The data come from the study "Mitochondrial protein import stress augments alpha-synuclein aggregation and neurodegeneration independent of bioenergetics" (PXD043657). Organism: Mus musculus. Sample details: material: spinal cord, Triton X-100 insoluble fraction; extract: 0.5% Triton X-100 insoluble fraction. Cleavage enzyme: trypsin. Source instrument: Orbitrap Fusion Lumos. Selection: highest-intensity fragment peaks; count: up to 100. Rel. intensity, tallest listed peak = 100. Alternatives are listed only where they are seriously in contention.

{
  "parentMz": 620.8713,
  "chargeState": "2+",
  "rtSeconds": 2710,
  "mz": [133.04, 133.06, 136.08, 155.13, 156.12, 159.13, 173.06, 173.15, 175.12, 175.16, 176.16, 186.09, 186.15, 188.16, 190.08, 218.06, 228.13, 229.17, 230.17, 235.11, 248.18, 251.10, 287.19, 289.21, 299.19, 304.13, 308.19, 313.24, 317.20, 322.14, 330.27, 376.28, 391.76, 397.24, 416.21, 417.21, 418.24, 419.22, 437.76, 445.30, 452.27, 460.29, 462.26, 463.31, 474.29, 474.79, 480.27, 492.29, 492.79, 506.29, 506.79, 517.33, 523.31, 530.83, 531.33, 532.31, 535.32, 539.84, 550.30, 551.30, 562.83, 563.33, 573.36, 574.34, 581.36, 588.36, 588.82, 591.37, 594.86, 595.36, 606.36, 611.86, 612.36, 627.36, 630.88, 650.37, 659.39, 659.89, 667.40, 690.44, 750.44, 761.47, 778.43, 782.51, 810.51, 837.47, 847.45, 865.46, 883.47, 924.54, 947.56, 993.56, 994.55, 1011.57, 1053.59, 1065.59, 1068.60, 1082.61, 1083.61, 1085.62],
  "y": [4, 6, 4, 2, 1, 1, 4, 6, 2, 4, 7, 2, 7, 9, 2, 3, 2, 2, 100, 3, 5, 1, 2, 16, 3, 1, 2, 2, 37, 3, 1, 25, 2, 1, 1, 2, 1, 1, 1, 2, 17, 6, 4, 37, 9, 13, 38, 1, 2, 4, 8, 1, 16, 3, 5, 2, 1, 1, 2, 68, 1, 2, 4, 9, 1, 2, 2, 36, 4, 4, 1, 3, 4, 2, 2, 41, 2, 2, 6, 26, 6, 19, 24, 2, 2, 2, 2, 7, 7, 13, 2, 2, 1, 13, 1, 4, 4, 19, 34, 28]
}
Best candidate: [TMT6plex]-SYAVQSK[TMT6plex]
Probability correct: 99%
Modified residues: a TMT 6/10/11-plex tag on the N-terminus and a TMT 6/10/11-plex tag on K7
Molecular formula: C50[13C]8H95N11[15N]2O16
Calculated monoisotopic mass: 1239.7229 Da
Mass error: +4.2 ppm
Backbone bonds with an ion: 6 of 6
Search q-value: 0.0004
Species: Mus musculus
Peak annotations:
* 136.08 = Imm-Y
* 228.13 = VQ internal
* 230.17 = intact tag
* 235.11 = YA internal
* 289.21 = a(1)
* 317.20 = b(1)
* 376.28 = y(1)
* 445.30 = y(2)-H2O
* 452.27 = a(2)
* 462.26 = b(2)-H2O
* 463.31 = y(2)
* 480.27 = b(2)
* 523.31 = a(3)
* 551.30 = b(3)
* 573.36 = y(3)-H2O
* 574.34 = y(3)-NH3
* 591.37 = y(3)
* 611.86 = p-H2O 2+
* 612.36 = p-NH3 2+
* 650.37 = b(4)
* 690.44 = y(4)
* 750.44 = a(5)
* 761.47 = y(5)
* 778.43 = b(5)
* 837.47 = a(6)
* 847.45 = b(6)-H2O
* 865.46 = b(6)
* 924.54 = y(6)